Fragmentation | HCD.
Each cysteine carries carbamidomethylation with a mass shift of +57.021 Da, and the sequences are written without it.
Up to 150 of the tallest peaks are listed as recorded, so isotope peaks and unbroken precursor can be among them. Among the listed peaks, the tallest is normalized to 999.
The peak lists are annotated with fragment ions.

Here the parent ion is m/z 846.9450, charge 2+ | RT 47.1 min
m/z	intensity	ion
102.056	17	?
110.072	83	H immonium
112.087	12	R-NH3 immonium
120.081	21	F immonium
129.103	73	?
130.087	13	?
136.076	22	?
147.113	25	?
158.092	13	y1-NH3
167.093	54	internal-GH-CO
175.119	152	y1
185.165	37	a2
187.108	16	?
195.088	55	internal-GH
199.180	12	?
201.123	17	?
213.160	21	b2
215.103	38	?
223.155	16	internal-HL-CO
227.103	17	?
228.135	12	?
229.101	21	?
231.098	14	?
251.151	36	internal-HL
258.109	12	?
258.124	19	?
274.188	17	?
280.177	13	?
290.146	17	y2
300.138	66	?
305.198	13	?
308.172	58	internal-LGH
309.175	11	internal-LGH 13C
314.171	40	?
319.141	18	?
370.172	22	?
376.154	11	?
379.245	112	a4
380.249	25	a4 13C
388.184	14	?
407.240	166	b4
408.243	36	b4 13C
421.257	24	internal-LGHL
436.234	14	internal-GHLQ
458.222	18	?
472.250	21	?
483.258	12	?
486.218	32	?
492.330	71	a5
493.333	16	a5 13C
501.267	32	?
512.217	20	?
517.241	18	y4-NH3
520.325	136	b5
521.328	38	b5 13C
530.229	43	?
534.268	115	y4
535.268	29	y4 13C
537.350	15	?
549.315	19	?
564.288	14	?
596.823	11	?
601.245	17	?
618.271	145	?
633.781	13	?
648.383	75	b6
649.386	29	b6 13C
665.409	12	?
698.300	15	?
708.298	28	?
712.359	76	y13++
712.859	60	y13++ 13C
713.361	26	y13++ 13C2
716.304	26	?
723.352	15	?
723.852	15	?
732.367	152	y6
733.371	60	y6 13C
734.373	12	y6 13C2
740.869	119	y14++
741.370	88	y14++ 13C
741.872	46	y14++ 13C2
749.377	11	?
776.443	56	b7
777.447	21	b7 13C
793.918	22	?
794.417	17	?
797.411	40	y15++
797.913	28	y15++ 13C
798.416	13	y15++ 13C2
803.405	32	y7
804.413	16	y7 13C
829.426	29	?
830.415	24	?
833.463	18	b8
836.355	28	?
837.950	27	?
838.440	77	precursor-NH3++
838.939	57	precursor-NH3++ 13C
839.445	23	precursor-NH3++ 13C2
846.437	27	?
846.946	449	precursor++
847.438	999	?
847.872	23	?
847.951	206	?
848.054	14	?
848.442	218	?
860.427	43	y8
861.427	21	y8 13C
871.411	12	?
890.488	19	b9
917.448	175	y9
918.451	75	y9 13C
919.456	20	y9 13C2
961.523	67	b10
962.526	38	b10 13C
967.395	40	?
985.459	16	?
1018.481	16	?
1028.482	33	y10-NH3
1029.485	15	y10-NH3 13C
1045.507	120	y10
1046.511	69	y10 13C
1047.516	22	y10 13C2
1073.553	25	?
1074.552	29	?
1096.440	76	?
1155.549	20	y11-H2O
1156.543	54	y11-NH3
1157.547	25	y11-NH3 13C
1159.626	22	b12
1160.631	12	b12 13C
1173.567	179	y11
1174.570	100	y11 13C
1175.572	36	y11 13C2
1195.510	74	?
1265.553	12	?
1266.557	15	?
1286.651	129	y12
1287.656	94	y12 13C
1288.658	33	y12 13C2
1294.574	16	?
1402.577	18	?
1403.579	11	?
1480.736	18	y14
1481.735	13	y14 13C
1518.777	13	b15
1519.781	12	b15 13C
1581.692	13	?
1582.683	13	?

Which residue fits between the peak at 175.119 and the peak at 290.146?
That is a gap of 115.027, so it matches aspartate (D) (residue mass 115.027).

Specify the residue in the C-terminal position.
Arginine, i.e. R.

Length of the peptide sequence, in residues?
It contains 16 residues.

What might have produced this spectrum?
VLGHLQQGGAPTPFDR [0.99]

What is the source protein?
ATP-dependent 6-phosphofructokinase, liver type (PFKL, P17858), residues 657 to 672.